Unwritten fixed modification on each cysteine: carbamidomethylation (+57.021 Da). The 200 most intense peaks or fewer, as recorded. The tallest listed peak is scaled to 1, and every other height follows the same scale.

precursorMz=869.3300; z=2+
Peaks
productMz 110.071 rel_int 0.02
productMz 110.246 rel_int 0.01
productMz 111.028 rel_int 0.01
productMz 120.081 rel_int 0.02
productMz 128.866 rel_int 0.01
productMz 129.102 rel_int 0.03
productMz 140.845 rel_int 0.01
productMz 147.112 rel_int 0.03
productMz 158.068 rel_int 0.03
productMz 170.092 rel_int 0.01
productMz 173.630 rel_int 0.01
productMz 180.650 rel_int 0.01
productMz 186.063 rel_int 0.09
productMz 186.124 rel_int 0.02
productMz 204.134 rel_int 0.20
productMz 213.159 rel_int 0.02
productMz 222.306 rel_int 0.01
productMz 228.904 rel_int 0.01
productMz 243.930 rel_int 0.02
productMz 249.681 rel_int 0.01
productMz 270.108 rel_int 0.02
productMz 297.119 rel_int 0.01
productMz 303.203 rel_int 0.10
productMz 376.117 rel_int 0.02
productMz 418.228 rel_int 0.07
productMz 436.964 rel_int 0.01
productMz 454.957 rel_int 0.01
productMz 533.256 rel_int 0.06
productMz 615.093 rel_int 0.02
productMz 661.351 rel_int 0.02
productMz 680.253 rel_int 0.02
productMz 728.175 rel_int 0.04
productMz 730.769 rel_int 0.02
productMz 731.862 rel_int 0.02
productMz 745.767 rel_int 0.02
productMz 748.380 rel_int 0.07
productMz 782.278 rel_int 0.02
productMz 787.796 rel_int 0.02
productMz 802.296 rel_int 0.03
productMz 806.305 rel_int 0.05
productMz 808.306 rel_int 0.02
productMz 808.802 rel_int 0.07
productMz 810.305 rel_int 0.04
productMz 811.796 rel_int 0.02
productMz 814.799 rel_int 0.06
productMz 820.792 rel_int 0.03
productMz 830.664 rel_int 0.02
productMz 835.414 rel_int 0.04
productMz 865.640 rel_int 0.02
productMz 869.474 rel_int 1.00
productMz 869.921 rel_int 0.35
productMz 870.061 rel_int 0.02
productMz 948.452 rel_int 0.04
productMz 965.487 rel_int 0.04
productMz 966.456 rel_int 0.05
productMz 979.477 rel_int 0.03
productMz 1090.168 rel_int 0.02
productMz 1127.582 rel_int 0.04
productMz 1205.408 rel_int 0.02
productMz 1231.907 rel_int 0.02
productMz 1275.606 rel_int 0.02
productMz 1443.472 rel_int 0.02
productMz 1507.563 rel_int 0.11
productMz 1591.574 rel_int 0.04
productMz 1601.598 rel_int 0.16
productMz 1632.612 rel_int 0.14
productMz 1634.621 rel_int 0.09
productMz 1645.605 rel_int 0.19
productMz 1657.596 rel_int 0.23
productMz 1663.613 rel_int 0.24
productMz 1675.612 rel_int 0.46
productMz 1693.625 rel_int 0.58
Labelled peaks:
y1-H2O: 129.10
y1: 147.11
y2-H2O: 186.12
y2: 204.13
y3: 303.20
y4: 418.23
y5: 533.26
y6: 661.35
y12-NH3++: 680.25
y13-NH3++: 745.77
y7: 748.38
y8: 835.41
y9-H2O: 948.45
y9: 966.46
b10: 1205.41
y13: 1507.56
Shortlist:
#1 TEMEDLMSSKDDVGK + an iron(III) ion in place of three protons (+52.911 Da) (site open) (90%)
Source protein: Myosin-9 (Myh9, Q8VDD5)
Protein's organism: Mus musculus

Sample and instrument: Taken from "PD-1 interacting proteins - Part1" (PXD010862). Source organism: Mus musculus. Sample conditions: material: CD4+ effector T cells; extract: Strep-Tactin affinity purification of PD-1 complexes. The proteins were cleaved with trypsin. Instrument used: Orbitrap Fusion Lumos. Multiply charged fragments may be listed at their singly charged m/z, since the data were charge-deconvoluted.